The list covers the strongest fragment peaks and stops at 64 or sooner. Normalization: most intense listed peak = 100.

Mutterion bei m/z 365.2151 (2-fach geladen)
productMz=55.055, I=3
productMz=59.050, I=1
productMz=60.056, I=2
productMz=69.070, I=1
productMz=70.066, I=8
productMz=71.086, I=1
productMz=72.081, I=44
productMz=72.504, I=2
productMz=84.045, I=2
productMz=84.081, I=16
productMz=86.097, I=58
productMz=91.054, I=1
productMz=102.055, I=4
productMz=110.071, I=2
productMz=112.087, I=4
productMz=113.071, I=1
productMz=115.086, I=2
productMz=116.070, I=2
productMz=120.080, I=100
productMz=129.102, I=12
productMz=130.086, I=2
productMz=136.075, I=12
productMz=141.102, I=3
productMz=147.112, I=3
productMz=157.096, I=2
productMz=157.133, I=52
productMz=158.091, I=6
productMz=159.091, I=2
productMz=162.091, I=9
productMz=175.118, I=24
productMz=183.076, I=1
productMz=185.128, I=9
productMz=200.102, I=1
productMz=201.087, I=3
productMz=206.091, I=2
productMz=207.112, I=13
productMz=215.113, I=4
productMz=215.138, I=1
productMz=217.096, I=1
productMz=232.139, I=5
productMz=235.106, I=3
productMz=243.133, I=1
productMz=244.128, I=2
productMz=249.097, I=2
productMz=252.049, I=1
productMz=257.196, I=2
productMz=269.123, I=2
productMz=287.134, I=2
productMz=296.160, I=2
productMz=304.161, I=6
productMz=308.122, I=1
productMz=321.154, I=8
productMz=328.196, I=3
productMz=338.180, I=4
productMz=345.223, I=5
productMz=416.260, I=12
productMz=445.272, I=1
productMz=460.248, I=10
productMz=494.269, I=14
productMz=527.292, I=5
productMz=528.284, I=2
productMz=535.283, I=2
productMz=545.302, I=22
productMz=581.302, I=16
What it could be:
1) AIEALGR [98%]
Modifications: none
Formula: C31H56N10O10
Theoretical neutral mass: 728.4181 Da
Precursor error: -3.3 ppm
Share of listed intensity explained: 39%
Bonds covered: 5 of 6
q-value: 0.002
Source protein: 3-oxoacyl-[acyl-carrier-protein] reductase (fabG, A0A0K2G836)
Measured neutral mass: 728.416 Da
Matched peaks:
mz,ion
84.045,immonium E-H2O
86.097,immonium L/I
102.055,immonium E
112.087,immonium R-NH3
157.133,a2
158.091,y1-NH3
175.118,y1
185.128,b2
215.113,y2-NH3
232.139,y2
296.160,b3-H2O
328.196,y3-NH3
345.223,y3
416.260,y4
527.292,y5-H2O
545.302,y5

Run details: The sample under study is from Nitrospira moscoviensis. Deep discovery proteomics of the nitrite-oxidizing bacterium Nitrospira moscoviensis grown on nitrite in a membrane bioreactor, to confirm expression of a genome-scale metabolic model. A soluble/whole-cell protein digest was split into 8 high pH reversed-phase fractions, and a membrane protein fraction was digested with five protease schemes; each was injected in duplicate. Recorded for this sample: run type: fraction series; strain: M-1; genome: NZ_CP011801.1; material: cells; medium: NOB mineral salts medium with nitrite; setting: membrane bioreactor, steady state; extract: soluble protein fraction, high pH reversed-phase fractionated; fraction: high pH fraction 3. The digest was prepared with trypsin. Spectrometer: Q Exactive.